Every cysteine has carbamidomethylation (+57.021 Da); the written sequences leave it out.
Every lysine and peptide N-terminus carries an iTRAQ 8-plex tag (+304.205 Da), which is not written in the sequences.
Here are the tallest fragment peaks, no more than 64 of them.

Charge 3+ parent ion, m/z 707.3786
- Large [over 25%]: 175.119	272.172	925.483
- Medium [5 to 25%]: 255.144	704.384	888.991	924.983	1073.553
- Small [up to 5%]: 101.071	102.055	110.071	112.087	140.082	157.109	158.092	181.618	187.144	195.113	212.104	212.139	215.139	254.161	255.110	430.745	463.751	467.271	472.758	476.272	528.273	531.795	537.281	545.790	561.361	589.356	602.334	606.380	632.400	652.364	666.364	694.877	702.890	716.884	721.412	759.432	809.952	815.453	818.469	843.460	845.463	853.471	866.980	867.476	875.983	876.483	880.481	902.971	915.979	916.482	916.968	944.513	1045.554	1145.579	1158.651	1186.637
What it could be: no peptide assigned
Observed mass: 2119.114 Da

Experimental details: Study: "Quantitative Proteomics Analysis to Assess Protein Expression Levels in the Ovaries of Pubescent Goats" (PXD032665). The sample material stems from Capra hircus. Sample details: strain: Anhui white goat; material: ovary; itraq mix: prepubertal and pubertal ovaries. Proteins were digested with trypsin. Instrument | Q Exactive HF.